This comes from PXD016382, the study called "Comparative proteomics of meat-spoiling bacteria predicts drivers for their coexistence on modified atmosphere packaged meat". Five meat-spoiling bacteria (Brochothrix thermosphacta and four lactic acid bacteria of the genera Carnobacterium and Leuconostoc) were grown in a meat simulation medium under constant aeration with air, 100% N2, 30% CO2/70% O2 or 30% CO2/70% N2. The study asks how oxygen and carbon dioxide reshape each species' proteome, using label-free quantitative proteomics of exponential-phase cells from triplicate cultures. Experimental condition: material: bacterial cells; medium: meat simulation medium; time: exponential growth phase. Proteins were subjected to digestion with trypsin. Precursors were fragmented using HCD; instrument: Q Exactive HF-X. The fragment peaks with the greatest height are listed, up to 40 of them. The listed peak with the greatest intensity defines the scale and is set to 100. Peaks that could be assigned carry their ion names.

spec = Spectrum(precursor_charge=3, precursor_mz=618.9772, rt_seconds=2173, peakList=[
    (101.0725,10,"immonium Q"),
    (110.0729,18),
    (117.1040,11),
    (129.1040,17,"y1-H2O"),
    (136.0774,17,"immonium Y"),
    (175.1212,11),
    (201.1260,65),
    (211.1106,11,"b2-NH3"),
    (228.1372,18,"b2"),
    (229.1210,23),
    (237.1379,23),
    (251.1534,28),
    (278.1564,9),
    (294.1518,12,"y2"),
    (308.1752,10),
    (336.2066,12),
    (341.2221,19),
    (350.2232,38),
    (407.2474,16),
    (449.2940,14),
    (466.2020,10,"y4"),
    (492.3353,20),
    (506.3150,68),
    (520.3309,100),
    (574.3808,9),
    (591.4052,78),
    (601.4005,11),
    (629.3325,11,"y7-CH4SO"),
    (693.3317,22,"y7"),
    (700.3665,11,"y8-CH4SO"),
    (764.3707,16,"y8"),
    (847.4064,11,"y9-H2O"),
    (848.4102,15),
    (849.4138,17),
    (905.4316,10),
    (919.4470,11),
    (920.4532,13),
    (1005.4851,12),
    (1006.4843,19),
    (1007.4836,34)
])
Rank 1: VQDLKDQYTAGGLGDM[Oxidation]K [90%]
Chemical formula: C78H127N21O29S
Calculated mass: 1853.8829 Da
Error: +14.5 ppm
Bonds covered: 5 of 16
Observed mass: 1853.910 Da